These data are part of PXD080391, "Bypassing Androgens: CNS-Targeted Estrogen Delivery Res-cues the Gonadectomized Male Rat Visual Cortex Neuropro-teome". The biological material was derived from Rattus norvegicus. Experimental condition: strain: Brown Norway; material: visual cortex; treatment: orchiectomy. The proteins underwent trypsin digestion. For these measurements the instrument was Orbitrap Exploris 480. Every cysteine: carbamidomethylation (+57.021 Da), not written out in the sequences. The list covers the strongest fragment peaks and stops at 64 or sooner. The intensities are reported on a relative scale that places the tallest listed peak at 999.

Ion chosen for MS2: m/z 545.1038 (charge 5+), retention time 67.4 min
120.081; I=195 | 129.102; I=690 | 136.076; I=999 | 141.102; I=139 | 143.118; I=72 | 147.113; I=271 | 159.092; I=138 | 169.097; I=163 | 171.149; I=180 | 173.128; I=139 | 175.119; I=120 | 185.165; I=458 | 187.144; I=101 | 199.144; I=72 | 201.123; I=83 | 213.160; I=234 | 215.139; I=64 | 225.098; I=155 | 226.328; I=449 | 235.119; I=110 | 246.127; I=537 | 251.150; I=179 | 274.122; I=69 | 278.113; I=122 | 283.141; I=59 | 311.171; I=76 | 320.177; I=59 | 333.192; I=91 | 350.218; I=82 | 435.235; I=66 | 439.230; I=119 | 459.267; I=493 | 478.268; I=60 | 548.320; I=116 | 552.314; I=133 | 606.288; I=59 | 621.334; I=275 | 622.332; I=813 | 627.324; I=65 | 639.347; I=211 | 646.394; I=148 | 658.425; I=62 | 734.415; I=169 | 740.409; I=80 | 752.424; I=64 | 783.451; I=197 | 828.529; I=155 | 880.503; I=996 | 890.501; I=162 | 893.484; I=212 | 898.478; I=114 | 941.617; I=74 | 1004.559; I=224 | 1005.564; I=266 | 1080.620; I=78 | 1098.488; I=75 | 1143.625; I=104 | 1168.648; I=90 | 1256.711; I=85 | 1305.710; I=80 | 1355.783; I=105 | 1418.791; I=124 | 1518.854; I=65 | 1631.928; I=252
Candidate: CIPALDSLKPANEDQKIGIEIIKR (60%)
Measured neutral mass: 2720.483 Da
What each peak is:
mz,ion
175.119,y1
658.425,y5
828.529,y7
941.617,y8
274.122,b2
246.127,a2
Further peaks fit a co-eluting peptide: GGYVLHIGTIYGNLR, 3+, precursor 544.97. Ions: b3 278.113, y4 459.267, y5 622.332, b6 627.324, b7 740.409, y8 893.484, b9 898.478, y10 1143.625, y11 1256.711, y12 1355.783